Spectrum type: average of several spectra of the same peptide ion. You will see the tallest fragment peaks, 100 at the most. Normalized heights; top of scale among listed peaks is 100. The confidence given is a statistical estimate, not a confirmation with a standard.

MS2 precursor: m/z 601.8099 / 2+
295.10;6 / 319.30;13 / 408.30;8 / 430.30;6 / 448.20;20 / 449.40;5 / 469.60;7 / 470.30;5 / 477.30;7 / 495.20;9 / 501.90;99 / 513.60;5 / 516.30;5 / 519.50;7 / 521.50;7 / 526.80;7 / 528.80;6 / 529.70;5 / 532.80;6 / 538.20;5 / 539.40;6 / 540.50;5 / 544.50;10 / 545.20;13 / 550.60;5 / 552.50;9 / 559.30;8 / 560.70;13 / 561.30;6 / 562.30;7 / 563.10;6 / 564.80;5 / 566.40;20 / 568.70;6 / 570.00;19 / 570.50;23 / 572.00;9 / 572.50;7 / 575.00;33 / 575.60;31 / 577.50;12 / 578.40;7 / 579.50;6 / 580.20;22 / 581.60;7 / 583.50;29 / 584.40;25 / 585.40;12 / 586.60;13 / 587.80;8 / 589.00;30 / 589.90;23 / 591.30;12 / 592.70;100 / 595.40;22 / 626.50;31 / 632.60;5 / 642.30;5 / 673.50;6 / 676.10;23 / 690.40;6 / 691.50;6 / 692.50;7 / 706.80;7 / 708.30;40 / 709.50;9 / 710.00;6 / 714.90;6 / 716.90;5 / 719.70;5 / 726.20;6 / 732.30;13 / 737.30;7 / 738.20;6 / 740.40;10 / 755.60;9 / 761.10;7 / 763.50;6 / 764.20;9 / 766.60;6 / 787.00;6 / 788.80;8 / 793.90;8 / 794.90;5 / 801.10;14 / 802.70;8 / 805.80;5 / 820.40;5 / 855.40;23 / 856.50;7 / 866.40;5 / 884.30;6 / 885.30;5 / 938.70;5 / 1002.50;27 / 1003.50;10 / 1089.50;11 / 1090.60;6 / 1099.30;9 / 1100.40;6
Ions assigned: 319.30 is y3 +TAK | 448.20 is y4 +E | 595.40 is y5 +F | 708.30 is y6 +I | 855.40 is y7 +M(+15.99) | 1002.50 is y8 +F | 501.90 is y8++ | 1089.50 is y9 +S | 545.20 is y9++ | 495.20 is b4 | 884.30 is b7 +IFE | 430.30 is y4-H2O | 690.40 is y6-H2O | 477.30 is b4-H2O | 737.30 is b6-H2O | 866.40 is b7-H2O | 592.70 is prec-H2O++ | 449.40 is y4 13C | 1003.50 is y8 13C | 1090.60 is y9 13C
Possible sequences:
- LSFM(+15.99)IFETAK [99%]
Elemental formula: C56H87N11O16S; Protein: Pantothenate kinase (SPBC4B4.01c, O74962); Protein's organism: Schizosaccharomyces pombe; Stretches of unproven order: T8-K10

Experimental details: Sample from Schizosaccharomyces pombe. Precursor fragmentation: CID. MS2 resolution: low (0.5 m/z tolerance).